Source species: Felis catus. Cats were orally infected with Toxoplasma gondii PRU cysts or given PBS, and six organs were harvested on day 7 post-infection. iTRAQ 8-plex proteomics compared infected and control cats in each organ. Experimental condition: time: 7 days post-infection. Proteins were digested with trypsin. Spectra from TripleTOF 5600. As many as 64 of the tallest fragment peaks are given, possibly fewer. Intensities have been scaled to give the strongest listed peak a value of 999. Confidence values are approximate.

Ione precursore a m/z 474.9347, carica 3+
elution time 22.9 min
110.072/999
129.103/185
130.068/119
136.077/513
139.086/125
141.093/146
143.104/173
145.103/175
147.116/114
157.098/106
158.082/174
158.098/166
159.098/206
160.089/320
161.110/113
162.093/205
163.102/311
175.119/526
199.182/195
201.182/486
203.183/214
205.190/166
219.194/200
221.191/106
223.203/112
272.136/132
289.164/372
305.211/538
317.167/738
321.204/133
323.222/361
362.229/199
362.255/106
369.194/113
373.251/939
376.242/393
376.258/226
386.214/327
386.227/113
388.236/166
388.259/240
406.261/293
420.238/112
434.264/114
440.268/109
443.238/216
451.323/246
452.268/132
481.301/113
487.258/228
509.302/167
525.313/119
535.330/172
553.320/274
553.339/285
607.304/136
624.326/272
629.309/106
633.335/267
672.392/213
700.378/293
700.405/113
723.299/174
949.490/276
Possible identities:
  [iTRAQ8plex]-TFFVHTPNR (0.90)
Mods: an iTRAQ 8-plex tag on the N-terminus; Molecular formula: C59[13C]7H99N18[15N]O16; Calculated mass: 1421.7722 Da; Precursor error: +7.0 ppm; Intensity explained: 29%; Bond coverage: 8 of 8; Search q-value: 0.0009; From protein: 3-phosphoinositide-dependent protein kinase 1 (PDPK1, A0ABI7WKV8); Organism: Felis catus
Peak identities:
mz,ion
110.072,H immonium
305.211,cleaved tag
175.119,y(1)+
289.164,y(2)+
386.214,y(3)+
406.261,b(1)+
553.320,b(2)+
624.326,y(5)+
487.258,y(4)+
672.392,a(3)+
607.304,y(5)-NH3+
272.136,y(2)-NH3+
369.194,y(3)-NH3+
700.405,b(3)+